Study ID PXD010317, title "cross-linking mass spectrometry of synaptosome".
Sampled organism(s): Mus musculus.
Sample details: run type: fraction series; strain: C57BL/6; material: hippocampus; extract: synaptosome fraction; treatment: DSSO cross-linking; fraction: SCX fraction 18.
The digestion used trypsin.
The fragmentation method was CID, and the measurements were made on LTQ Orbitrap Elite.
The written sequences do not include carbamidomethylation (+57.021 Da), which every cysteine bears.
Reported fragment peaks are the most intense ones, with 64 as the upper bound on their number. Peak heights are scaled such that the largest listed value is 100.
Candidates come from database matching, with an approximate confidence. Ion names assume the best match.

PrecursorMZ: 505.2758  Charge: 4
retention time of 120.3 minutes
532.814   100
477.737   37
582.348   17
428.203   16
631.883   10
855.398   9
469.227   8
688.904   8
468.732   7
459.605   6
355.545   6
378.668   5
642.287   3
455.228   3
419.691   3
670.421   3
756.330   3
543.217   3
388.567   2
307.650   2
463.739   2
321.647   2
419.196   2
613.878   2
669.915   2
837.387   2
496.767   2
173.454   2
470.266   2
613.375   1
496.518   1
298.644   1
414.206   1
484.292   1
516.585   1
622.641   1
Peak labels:
b5++ 321.647
y9+++ 355.545
b6++ 378.668
y10+++ 388.567
b7-H2O++ 419.196
b7-NH3++ 419.691
b7++ 428.203
y12+++ 459.605
b8-H2O++ 468.732
b8-NH3++ 469.227
b8++ 477.737
y8++ 484.292
y9++ 532.814
b4 543.217
y10++ 582.348
y11++ 631.883
b5 642.287
y12++ 688.904
b6 756.330
b7-H2O 837.387
b7 855.398
Peptide call: EHFEVNVVPLTIQLSHR
Assignment confidence: fairly confident
Share of listed intensity explained: 90% | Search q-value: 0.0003 | Species: Mus musculus | Measured neutral mass: 2017.074 Da | Order taken from the database: E1-E4, L10-R17